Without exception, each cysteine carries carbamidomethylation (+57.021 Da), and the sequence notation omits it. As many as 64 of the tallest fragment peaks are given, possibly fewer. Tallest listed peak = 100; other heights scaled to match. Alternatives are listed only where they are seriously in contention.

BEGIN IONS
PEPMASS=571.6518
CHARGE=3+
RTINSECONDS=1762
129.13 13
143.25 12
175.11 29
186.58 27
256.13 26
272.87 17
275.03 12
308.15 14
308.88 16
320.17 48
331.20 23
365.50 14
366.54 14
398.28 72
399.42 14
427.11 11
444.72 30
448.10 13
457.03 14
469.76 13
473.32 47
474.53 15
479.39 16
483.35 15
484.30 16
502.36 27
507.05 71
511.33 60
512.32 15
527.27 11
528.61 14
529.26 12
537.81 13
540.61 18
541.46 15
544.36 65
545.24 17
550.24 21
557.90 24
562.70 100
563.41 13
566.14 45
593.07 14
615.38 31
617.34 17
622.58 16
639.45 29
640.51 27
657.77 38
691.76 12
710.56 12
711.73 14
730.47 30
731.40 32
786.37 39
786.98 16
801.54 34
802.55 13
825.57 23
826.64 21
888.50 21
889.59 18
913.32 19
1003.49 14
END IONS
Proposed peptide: RGLAIQADSADAAAVKR
Posterior probability: 99%
Modifications: none; Chemical formula: C71H125N25O24; Monoisotopic mass: 1711.9329 Da; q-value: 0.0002; Neutral mass: 1711.934 Da; Order taken from the database: R1-A4, A14-K16
Assigned peaks: {"398.28": "b4", "544.36": "y5", "511.33": "b5", "320.17": "b6^2", "473.32": "y4", "801.54": "y8", "615.38": "y6", "444.72": "y9^2", "730.47": "y7", "175.11": "y1", "639.45": "b6", "502.36": "y10^2", "825.57": "b8", "888.50": "y9", "545.24": "y5 isotope", "272.87": "y5^2", "483.35": "a5 or b10-H2O^2", "512.32": "b5 isotope", "399.42": "b4 isotope", "1003.49": "y10", "129.13": "a1", "802.55": "y8 isotope", "537.81": "y11^2", "710.56": "b7"}

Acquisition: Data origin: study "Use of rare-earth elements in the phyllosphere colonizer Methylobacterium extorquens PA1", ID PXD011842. Source species: Methylorubrum extorquens PA1. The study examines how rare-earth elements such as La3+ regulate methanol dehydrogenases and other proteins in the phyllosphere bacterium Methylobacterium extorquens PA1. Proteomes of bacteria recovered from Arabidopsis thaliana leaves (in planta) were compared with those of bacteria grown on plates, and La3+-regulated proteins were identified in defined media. The sample: strain: PA1; material: bacterial cells. The peptides come from proteins digested with trypsin. Which instrument and fragmentation? Orbitrap Fusion and HCD. MS2 resolution: low (0.5 m/z tolerance).